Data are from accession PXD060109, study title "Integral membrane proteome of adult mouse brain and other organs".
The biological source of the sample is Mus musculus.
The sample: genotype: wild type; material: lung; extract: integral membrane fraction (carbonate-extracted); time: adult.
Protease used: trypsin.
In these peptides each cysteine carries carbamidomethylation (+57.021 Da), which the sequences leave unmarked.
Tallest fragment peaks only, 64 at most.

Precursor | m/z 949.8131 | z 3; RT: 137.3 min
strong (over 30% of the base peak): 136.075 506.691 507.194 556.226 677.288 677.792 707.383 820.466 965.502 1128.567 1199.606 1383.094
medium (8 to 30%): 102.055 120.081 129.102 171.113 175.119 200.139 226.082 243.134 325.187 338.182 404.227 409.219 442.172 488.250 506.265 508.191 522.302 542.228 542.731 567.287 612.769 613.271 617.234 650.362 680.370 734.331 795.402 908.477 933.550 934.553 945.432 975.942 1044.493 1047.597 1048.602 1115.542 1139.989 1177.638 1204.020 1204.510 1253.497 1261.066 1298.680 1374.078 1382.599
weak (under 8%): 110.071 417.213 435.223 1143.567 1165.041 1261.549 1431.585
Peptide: GIYTAPSGLESTCLVVAYGLDIYQTR
Conf.: 99%
PTMs: only the fixed ones | Elemental formula: C127H199N31O41S | Error: +0.5 ppm | Backbone bonds with an ion: 13 of 25 | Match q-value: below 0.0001 | Source protein: ER membrane protein complex subunit 1 (Emc1, Q8C7X2) | Position in protein: 925-950 | Measured neutral mass: 2846.417 Da
Labelled peaks: y8 = 965.502 | Imm-Y = 136.075 | y9 = 1128.567 | y10 = 1199.606 | y1 = 175.119 | y11 = 1298.680 | b5-H2O = 488.250 | y6 = 795.402 | y5 = 680.370 | y4 = 567.287 | Imm-E = 102.055 | y7 = 908.477 | b5 = 506.265 | y3 = 404.227 | b2 = 171.113 | b4 = 435.223 | b4-H2O = 417.213